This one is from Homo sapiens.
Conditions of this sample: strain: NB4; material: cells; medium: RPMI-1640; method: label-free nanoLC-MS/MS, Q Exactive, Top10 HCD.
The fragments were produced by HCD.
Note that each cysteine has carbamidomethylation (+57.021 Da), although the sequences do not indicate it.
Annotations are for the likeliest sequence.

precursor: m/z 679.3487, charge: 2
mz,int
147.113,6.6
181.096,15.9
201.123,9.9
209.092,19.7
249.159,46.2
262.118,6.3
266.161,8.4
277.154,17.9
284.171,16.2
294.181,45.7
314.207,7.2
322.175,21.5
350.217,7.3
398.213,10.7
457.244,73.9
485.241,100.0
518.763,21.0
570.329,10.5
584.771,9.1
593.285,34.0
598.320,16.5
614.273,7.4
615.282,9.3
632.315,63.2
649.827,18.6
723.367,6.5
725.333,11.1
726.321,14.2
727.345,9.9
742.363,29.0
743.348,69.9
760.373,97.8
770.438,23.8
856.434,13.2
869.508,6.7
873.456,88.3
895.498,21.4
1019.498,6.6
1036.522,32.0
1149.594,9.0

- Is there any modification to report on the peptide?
  Yes; cyclisation to pyroglutamate on the N-terminus.

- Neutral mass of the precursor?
  In daltons, 1356.683, from (m/z − 1.00728) × 2.

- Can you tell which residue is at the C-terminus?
  It is lysine (K).

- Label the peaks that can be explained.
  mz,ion
147.113,y1
284.171,y2
398.213,y3
632.315,y5
760.373,y6
1036.522,y8
518.763,y8++
1149.594,y9
209.092,b2
322.175,b3
485.241,b4
598.320,b5
873.456,b7
266.161,y2-H2O
615.282,y5-NH3
742.363,y6-H2O
743.348,y6-NH3
1019.498,y8-NH3
181.096,a2
294.181,a3
457.244,a4
570.329,a5
249.159,int. IY-CO
277.154,int. IY

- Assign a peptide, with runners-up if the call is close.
  [-17.0265]-QPIYIQFSNHK (confidence 99%)